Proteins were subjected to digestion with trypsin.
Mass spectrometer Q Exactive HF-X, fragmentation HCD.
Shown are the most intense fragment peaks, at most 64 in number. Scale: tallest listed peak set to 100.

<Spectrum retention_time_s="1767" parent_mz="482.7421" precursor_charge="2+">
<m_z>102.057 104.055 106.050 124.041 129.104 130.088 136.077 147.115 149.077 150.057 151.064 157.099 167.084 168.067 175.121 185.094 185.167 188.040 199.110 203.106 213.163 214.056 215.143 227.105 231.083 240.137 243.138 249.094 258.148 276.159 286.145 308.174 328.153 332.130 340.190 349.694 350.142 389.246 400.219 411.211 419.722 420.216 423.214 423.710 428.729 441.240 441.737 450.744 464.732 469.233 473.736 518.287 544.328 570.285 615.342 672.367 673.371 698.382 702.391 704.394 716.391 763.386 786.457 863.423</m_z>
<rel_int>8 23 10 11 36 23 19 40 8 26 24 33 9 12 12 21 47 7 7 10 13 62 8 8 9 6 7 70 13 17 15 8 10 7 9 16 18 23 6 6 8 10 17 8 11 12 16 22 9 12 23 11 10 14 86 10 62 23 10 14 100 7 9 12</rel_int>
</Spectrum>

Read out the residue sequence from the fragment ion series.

Given a precursor m/z of 482.7421 and a charge of 2+, the neutral mass equals 963.470 Da.

With water plus a proton (19.018) as the starting point, the y ladder from the C-terminus reads:
y1 147.115: +128.097 = K
y2 276.159: +129.044 = E
y3 389.246: +113.087 = L/I
y4 518.287: +129.041 = E
y5 615.342: +97.055 = P
y6 716.391: +101.049 = T
y7 863.423: +147.032 = M(+15.99)
From the final y ion to the full peptide (MH+): 101.05 = T

Reading the b ions from the N-terminus, with a proton (1.007) as the start:
b2 249.094: +248.087 = perhaps M(+15.99) + T (order unknown)
b3 350.142: +101.048 = T

It matches TM[Oxidation]TPELEK, which is 963.458 Da by calculation. Caveat: nothing in these steps tells L from I.

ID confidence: secure, 99%
Peak labels:
ion	m/z
y1	147.115
y2	276.159
y3	389.246
y4	518.287
y5	615.342
y5²⁺	308.174
y6	716.391
y7	863.423
b2	249.094
b3	350.142
y1-H2O	129.104
y1-NH3	130.088
y2-H2O	258.148
y6-H2O	698.382
y6-H2O²⁺	349.694
y7-H2O²⁺	423.214
y7-NH3²⁺	423.710
b2-CH4SO	185.094
b2-H2O	231.083
b3-CH4SO	286.145
b3-H2O	332.130
prec-CH4SO²⁺	450.744
prec-H2O²⁺	473.736
int TP	199.110
int EL-CO	215.143
int PE	227.105
int EL	243.138
int TPE	328.153
int PEL	340.190
int TPEL	441.240
int PELE	469.233
Imm-E	102.057
Imm-M	104.055